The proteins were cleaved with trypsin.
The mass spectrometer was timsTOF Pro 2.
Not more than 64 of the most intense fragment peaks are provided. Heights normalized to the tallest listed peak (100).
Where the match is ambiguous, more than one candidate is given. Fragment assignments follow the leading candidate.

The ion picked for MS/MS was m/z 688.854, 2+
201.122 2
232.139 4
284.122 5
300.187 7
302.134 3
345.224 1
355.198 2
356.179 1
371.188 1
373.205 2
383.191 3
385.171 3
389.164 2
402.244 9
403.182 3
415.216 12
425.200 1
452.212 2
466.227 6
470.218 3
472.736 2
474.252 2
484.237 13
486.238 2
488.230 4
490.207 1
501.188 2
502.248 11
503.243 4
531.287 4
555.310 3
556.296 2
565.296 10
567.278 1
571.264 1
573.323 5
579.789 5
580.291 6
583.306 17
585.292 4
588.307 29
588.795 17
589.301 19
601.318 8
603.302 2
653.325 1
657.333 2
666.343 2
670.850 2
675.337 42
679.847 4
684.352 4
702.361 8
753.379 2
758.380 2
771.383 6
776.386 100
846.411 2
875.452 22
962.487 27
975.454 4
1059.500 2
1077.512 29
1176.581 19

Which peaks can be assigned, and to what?
232.14 = y2 +GR, 345.22 = y3 +L, 402.24 = y4 +G, 531.29 = y5 +E, 588.31 = y6 +G, 675.34 = y7 +S, 776.39 = y8 +T, 875.45 = y9 +V, 962.49 = y10 +S, 1077.51 = y11 +D, 1176.58 = y12 +V, 588.80 = y12++, 201.12 = b2 +SI, 300.19 = b3 +V, 415.22 = b4 +D, 502.25 = b5 +S, 601.32 = b6 +V, 702.36 = b7 +T, 846.41 = b9 +SG, 975.45 = b10 +E, 657.33 = y7-H2O, 758.38 = y8-H2O, 472.74 = y10-H2O++, 1059.50 = y11-H2O, 579.79 = y12-H2O++, 484.24 = b5-H2O, 583.31 = b6-H2O, 684.35 = b7-H2O, 771.38 = b8-H2O, 474.25 = a5, 573.32 = a6, 679.85 = parent-H2O++, 284.12 = VDS-H2O internal, 302.13 = VDS internal, 403.18 = DSVT internal, 580.29 = y12-H2O++ isotope, 589.30 = y12++ isotope

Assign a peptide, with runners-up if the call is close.
SIVDSVTSGEGLGR
Certainty: 99%

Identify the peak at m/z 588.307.
m/z 588.307 is due to y6, that is, the last 6 residues (GEGLGR), charge 1+.